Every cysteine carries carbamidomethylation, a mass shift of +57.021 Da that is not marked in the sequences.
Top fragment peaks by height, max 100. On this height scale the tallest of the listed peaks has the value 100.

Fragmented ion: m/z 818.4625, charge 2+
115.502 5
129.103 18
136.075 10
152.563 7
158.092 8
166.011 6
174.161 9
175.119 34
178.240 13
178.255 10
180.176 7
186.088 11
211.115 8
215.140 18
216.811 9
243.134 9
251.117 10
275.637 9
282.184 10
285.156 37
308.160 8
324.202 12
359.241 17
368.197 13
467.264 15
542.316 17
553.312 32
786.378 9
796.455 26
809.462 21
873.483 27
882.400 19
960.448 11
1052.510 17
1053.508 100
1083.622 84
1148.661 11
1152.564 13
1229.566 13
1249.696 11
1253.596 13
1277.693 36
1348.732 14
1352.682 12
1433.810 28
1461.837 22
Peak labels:
ion	m/z
y1+ +R	175.119
y3+ +AI	359.241
y8+	873.483
y10+ +PI	1083.622
y10++	542.316
b5+	553.312
b12+	1277.693
b13+ +A	1348.732
y1-NH3+	158.092
b3-H2O+	308.160
a12+	1249.696
precursor-H2O++	809.462
Best match: (-17.03)-QTLARPIGQTVEAIR - high, 90%
Formula: C71H122N22O22 | Monoisotopic mass: 1634.9104 Da | Precursor mass error: +0.0 ppm | Matched intensity: 36% | Bond coverage: 5 of 14 | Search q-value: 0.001 | Source protein: Puromycin-sensitive aminopeptidase (pam-1, Q4TT88) | Position in protein: 912-926 | Order taken from the database: Q1-R5, P6-I7, G8-E12

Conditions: Species of origin: Caenorhabditis elegans. Experimental condition: material: whole body; genotype: wild type; treatment: Escherichia coli OP50 (control); time: 12 h post L4 (young adult); medium: peptone-free medium plates. Protein cleavage by trypsin. Acquisition: HCD on Orbitrap Fusion Lumos.